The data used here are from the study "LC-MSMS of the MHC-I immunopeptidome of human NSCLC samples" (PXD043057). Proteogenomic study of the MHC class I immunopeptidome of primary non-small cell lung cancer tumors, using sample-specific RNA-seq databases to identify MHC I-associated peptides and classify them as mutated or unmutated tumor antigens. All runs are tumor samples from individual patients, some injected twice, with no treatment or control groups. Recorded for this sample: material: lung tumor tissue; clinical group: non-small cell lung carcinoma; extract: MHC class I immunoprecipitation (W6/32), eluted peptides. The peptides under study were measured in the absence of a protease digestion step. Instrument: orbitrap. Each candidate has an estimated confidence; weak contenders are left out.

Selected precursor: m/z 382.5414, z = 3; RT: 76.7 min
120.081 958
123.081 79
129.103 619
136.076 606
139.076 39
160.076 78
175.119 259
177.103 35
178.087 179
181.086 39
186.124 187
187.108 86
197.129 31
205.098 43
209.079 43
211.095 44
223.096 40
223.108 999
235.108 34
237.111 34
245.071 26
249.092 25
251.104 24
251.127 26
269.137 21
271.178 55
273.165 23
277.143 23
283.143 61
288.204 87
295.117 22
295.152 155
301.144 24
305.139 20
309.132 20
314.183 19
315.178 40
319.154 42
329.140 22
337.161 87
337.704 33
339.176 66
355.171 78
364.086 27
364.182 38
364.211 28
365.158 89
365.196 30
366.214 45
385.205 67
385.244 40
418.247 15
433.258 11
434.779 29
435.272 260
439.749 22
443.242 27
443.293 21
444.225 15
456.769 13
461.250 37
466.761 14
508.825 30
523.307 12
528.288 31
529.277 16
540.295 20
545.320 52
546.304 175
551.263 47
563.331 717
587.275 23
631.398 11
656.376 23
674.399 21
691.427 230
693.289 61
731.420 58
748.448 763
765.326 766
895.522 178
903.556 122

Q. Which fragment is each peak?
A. y1 +R (175.119), y2 +L (288.204), y3 +F (435.272), y4 +Q (563.331), y5 +K (691.427), y6 +G (748.448), y7 +F (895.522), b2 +SY (251.104), y2-NH3 (271.178), y3-NH3 (418.247), y4-H2O (545.320), y4-NH3 (546.304), y5-NH3 (674.399), y5-NH3++ (337.704), y6-NH3 (731.420), y6-NH3++ (366.214), y7-NH3++ (439.749), b5-H2O++ (283.143), a2 (223.108), int(FG-CO) (177.103), int(GK) (186.124), int(FG) (205.098), int(GKQ) (314.183), int(FGKQ) (461.250), imm(F) (120.081), imm(Y) (136.076)

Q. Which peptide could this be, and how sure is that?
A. {"SYFGKQFLR": "99%"}